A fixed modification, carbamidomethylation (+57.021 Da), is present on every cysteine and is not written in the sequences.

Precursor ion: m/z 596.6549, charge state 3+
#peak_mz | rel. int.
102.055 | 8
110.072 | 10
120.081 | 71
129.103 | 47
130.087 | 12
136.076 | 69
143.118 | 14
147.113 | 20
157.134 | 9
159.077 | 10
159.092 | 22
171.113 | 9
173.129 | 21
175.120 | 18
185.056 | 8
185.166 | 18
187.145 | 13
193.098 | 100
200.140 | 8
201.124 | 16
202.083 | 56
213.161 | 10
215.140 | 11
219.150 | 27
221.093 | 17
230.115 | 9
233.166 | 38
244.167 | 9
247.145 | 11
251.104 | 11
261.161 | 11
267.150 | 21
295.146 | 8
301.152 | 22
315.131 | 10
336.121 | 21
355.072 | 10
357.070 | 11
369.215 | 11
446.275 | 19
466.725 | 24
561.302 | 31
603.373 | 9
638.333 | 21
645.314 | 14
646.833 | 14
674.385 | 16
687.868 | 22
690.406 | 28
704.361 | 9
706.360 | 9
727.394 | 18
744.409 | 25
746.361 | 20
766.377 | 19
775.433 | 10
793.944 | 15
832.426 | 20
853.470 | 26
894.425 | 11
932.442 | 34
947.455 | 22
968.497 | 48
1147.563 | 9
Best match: SNVIVKENETLDSALR
ID confidence: 0.99
PTMs: none
Formula: C75H130N22O28
Calculated mass: 1786.9425 Da
Precursor error: +0.2 ppm
Explained intensity: 22%
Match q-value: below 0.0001
Explained peaks: 102.055 immonium E | 175.120 y1 | 185.056 b2-17 | 202.083 b2 | 301.152 b3 | 446.275 y4 | 561.302 y5 | 638.333 y11^2 | 674.385 y6 | 687.868 y12^2 | 706.360 b13-18^2 | 744.409 y13^2 | 775.433 y7 | 793.944 y14^2 | 1147.563 y10

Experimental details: Experimental condition: organism: mouse cecal microbiota; treatment: 100% U-13C glucose labelling; medium: deoxygenated M9 medium with 0.3 g/L sodium thioglycolate; setting: anaerobic incubation. The sample was digested using trypsin. For these measurements the instrument was Orbitrap Fusion Lumos and fragmentation was done by HCD.